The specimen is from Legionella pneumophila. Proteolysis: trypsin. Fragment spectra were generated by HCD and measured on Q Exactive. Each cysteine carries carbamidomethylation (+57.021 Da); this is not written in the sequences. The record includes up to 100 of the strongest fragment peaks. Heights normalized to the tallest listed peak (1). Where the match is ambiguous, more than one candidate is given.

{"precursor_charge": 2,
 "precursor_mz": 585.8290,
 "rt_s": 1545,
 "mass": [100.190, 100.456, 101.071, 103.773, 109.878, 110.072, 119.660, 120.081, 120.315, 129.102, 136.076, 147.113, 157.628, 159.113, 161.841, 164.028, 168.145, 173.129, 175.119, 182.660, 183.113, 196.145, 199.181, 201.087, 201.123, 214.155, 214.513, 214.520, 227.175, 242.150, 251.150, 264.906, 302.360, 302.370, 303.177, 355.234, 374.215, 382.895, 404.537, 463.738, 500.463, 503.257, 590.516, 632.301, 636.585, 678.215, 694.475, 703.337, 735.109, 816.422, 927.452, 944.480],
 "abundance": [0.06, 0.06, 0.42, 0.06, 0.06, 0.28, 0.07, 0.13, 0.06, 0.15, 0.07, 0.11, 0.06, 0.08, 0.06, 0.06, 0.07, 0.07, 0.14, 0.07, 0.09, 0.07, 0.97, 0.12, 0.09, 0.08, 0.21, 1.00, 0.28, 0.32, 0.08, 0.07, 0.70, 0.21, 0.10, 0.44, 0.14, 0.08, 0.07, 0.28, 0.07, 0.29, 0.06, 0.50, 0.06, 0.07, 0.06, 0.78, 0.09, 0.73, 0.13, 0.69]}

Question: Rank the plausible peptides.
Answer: LIQLAEEAGAR
Confidence: 99%
Runners-up: none

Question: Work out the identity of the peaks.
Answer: Q immonium (101.071), y1 (175.119), a2 (199.181), internal AE (201.087), internal IQ-CO (214.155), b2 (227.175), internal IQ (242.150), y3 (303.177), b3 (355.234), y4 (374.215), y9-H2O++ (463.738), y5 (503.257), y6 (632.301), y7 (703.337), y8 (816.422), y9-NH3 (927.452), y9 (944.480)